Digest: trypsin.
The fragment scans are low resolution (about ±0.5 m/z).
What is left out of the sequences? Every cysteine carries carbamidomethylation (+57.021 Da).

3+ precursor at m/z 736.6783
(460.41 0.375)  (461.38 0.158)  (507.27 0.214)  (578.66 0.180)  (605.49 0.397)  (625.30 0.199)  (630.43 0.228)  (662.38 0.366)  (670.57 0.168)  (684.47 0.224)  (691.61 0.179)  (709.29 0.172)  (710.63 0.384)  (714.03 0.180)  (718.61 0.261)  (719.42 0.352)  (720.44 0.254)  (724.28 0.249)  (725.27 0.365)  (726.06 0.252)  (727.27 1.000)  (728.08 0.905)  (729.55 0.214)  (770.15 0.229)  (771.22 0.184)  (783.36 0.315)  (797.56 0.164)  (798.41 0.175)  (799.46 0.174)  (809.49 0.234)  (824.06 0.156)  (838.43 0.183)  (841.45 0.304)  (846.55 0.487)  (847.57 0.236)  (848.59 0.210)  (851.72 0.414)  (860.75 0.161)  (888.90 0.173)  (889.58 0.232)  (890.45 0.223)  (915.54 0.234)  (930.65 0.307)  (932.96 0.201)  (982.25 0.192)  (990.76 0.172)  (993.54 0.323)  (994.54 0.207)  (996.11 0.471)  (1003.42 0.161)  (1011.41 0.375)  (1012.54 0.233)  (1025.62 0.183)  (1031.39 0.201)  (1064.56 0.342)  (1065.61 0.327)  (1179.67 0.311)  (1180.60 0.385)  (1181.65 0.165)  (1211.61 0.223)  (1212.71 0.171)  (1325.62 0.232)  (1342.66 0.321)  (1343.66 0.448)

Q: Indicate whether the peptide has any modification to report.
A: No modification to report.

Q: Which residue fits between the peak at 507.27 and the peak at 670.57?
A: Difference 163.30, in line with tyrosine (Y) (residue mass 163.06).

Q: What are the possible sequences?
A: RVINFVCYGEENGYSAMAK, 0.99

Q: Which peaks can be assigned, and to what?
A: y5 507.27, y11 2+ 578.66, b5 630.43, y6 670.57, b11 2+ 684.47, y7-H2O 709.29, y7 727.27, b6 729.55, b13 2+ 770.15, y8 841.45, b14 2+ 851.72, b7 889.58, b16 2+ 930.65, b17 2+ 996.11, b18 2+ 1031.39

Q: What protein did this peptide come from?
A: Saccharopine dehydrogenase (NAD(+), L-glutamate-forming) (A0A8W8LL21), residues 902 to 920 (not unique: other genes encoding it, 2).

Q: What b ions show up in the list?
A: b5, b6, b7, b11, b13, b14, b16, b17 and b18.

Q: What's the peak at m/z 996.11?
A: Ion b17 2+ is the peak at m/z 996.11: the first 17 residues (RVINFVCYGEENGYSAM), charge 2+.

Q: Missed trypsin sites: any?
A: The peptide has 1, after R1.